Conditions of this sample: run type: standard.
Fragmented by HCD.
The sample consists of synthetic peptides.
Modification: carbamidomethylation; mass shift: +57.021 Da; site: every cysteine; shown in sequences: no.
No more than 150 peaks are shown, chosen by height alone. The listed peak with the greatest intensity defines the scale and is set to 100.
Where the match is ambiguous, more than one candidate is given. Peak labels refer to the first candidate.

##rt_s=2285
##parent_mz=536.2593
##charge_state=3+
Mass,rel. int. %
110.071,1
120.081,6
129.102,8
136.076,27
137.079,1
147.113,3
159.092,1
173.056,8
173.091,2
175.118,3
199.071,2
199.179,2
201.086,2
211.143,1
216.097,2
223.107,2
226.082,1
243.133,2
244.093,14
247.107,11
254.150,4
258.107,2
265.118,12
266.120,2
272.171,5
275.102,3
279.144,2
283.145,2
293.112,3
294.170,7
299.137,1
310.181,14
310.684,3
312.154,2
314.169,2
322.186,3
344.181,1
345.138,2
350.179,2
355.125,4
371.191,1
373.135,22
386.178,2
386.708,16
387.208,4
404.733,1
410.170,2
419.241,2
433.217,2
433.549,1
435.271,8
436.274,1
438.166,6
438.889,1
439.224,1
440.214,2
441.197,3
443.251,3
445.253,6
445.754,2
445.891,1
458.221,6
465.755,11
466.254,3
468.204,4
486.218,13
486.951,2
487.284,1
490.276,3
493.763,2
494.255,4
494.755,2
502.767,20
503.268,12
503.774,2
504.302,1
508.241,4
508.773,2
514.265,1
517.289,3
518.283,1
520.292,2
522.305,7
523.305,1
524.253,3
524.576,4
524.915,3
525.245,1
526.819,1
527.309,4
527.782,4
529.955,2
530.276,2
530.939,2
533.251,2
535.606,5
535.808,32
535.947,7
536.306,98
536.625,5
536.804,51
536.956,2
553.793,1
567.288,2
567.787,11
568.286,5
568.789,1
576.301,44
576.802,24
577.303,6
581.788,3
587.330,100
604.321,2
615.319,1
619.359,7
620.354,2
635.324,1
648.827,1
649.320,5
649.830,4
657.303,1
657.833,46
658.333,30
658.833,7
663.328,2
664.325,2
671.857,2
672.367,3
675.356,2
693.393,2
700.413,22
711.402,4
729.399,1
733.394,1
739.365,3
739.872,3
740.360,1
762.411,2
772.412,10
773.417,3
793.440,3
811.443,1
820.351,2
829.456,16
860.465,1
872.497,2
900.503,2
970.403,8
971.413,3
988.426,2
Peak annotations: 175.12 y1 +R, 322.19 y2 +F, 435.27 y3 +L, 522.31 y4 +S, 619.36 y5 +P, 310.18 y5²⁺, 733.39 y6 +N, 445.25 y7²⁺ +R, 502.77 y8²⁺ +D, 576.30 y9²⁺ +F, 657.83 y10²⁺ +Y, 438.89 y10³⁺, 739.37 y11²⁺ +Y, 293.11 b2 +EY, 988.43 b7, 504.30 y4-H2O, 493.76 y8-H2O²⁺, 494.26 y8-NH3²⁺, 567.29 y9-H2O²⁺, 567.79 y9-NH3²⁺, 648.83 y10-H2O²⁺, 649.32 y10-NH3²⁺, 275.10 b2-H2O, 438.17 b3-H2O, 970.40 b7-H2O, 265.12 a2, 299.14 int NPS, 386.18 int DRN, 120.08 immonium F, 136.08 immonium Y, 137.08 immonium Y M+1, 266.12 a2 M+1, 310.68 y5²⁺ M+1, 436.27 y3 M+1, 439.22 y10³⁺ M+1, 445.75 y7²⁺ M+1, 494.76 y8-NH3²⁺ M+1, 503.27 y8²⁺ M+1, 503.77 y8²⁺ M+2, 523.31 y4 M+1, 568.29 y9-NH3²⁺ M+1, 568.79 y9-NH3²⁺ M+2, 576.80 y9²⁺ M+1, 577.30 y9²⁺ M+2, 658.33 y10²⁺ M+1, 658.83 y10²⁺ M+2, 739.87 y11²⁺ M+1, 971.41 b7-H2O M+1
Best candidate: EYYFDRNPSLFR, probability 99%
Modifications: none; Elemental formula: C75H103N19O21; Theoretical neutral mass: 1605.7576 Da; Residues the ladder does not order: none